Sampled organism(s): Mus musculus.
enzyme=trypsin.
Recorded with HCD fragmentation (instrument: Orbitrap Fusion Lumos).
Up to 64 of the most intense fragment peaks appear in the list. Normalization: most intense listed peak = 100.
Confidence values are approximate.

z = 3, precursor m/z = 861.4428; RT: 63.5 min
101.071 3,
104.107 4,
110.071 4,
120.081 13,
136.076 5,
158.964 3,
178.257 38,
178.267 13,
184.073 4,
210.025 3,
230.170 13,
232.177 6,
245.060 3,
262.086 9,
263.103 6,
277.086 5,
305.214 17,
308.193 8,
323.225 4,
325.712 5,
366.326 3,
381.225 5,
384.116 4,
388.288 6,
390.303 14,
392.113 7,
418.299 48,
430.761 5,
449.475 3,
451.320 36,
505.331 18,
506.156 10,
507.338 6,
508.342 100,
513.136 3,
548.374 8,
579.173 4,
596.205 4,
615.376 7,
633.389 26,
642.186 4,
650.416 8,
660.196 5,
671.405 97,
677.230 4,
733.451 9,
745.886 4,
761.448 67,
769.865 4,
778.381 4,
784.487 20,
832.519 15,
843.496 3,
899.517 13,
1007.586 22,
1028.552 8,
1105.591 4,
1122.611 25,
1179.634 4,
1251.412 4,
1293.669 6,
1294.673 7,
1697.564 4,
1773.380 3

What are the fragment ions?
- immonium Q, 101.071
- immonium F, 120.081
- immonium Y, 136.076
- int NM(ox), 262.086
- int FD, 263.103
- int M(ox)E, 277.086
- cleaved tag, 305.214
- a1, 390.303
- int M(ox)ED, 392.113
- b1, 418.299
- y1, 451.320
- b2, 505.331
- int NM(ox)ED, 506.156
- y2, 508.342
- b3-H2O, 615.376
- b3, 633.389
- y3, 671.405
- a4, 733.451
- b4, 761.448
- y4, 784.487
- b5-NH3, 843.496
- y5, 899.517
- b6, 1007.586
- y6, 1028.552
- b7-NH3, 1105.591
- b7, 1122.611
- b8, 1179.634
- b9, 1293.669
- b9 13C, 1294.673

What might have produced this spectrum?
(tmtpro)-ISQQVFDGNNM(ox)EDIYGK(tmtpro) (near certain, 99%)

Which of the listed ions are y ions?
y1, y2, y3, y4, y5 and y6.

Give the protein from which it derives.
Mannose-6-phosphate isomerase (Mpi, Q924M7), residues 220 to 236.

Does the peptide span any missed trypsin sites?
Missed sites: 0.

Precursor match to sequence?
Computed m/z 861.4399, giving +3.3 ppm error.